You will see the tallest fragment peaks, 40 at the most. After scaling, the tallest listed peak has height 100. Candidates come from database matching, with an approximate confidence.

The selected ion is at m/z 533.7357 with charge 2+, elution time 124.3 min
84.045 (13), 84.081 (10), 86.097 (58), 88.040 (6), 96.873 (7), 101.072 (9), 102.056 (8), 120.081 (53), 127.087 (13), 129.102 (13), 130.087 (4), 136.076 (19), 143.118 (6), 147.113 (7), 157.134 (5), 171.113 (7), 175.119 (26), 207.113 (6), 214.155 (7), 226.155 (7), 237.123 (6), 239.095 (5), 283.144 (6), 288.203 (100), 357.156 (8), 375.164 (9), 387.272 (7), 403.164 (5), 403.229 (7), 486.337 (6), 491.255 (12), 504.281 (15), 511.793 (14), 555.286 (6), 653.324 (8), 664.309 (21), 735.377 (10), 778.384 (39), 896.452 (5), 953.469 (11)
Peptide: (-17.03)-QGSFC(+57.02)TDIR - 0.99
Calculated mass: 1065.4549 Da | Precursor mass error: +1.8 ppm | Backbone bonds with an ion: 5 of 8 | Observed mass: 1065.457 Da | Residues whose order the peaks leave open: Q1-F4
Ions assigned:
* 84.045 = a1
* 86.097 = Imm-L/I
* 88.040 = Imm-D
* 101.072 = Imm-Q
* 120.081 = Imm-F
* 175.119 = y1
* 288.203 = y2
* 375.164 = a4
* 403.164 = b4
* 403.229 = y3
* 504.281 = y4
* 664.309 = y5

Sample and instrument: Sample conditions: organism: Synechococcus; treatment: cyanophage infection. Digest: trypsin. Which instrument and fragmentation? Q Exactive and HCD.